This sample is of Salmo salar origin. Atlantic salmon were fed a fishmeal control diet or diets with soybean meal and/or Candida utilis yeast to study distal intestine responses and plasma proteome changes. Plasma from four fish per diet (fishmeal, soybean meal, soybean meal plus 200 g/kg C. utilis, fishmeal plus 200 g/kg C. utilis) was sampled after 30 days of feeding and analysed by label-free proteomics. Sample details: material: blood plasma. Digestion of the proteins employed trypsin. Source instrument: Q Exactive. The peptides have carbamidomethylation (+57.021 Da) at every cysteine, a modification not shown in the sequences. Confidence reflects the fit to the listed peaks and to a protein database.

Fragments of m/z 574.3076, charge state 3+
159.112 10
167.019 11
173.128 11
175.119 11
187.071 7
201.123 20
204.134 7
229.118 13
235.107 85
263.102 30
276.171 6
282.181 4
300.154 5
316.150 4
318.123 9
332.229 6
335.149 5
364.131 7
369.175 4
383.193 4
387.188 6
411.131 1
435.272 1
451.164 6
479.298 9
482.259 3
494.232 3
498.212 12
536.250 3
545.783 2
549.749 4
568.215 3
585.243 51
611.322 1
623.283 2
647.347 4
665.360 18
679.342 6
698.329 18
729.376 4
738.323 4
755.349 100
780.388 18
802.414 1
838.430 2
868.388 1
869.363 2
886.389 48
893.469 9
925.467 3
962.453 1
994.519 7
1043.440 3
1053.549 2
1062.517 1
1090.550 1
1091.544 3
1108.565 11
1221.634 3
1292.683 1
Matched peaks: 204.134: y2, 332.229: y3, 479.298: y4, 665.360: y6, 780.388: y7, 893.469: y8, 994.519: y9, 1108.565: y10, 1221.634: y11, 611.322: y11++, 1292.683: y12, 201.123: b2, 647.347: y6-H2O, 1090.550: y10-H2O, 1091.544: y10-NH3, 545.783: y10-H2O++, 282.181: b3-H2O, 482.259: b5-H2O, 173.128: a2, 300.154: VEA internal, 316.150: SVE internal, 387.188: SVEA internal
Ranked matches:
1) LSVEALNTLDGEFKGK | 0.99
Molecular formula: C76H125N19O26
Calculated mass: 1719.9043 Da
Precursor error: -1.9 ppm
Backbone bonds with an ion: 11 of 15
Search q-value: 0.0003
Residues the ladder does not order: L1-S2, V3-E4, G11-E12, G15-K16
Apparently also in the isolation window: DFMGLSYCR (2+, m/z 574.75): 175.119: y1, 263.102: b2, 335.149: y2, 451.164: b4, 498.212: y3, 585.243: y4, 698.329: y5, 755.349: y6, 886.389: y7